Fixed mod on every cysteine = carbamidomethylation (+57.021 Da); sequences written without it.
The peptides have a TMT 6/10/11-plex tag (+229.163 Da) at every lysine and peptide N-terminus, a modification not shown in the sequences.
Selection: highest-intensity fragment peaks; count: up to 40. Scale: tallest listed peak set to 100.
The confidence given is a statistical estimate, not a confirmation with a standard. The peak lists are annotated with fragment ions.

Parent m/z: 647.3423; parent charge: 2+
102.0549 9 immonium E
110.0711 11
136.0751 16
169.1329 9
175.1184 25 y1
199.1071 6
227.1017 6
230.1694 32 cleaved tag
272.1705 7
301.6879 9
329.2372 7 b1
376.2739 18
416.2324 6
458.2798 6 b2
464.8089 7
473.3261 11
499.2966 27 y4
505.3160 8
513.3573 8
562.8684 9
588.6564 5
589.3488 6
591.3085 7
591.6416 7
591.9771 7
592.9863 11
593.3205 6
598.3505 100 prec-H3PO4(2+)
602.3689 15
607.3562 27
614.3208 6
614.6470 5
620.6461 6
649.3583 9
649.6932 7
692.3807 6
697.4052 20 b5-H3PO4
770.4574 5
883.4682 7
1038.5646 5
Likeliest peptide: VEIGS[Phospho]PNLR
Match confidence: high
Other contenders: nothing close
Mods: phosphorylation on S5 | Molecular formula: C50[13C]4H94N14[15N]O19P | Precursor error: +0.6 ppm | Bonds covered: 4 of 8 | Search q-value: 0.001 | From protein: SH3 and PX domain-containing protein 2A (sh3pxd2a, Q1LYG0) | Protein positions: 414-422 | Taxon: Danio rerio | Residues the ladder does not order: I3-S5, P6-L8

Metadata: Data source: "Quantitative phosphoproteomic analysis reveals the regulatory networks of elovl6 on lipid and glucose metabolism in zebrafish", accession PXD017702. The sample analysed here came from Danio rerio. Experimental condition: material: liver; extract: IMAC phosphopeptide enrichment; tmt mix: wild type and elovl6 knockout livers. Protease for the digest: trypsin. Fragmentation was carried out by HCD, with Q Exactive Plus as the instrument.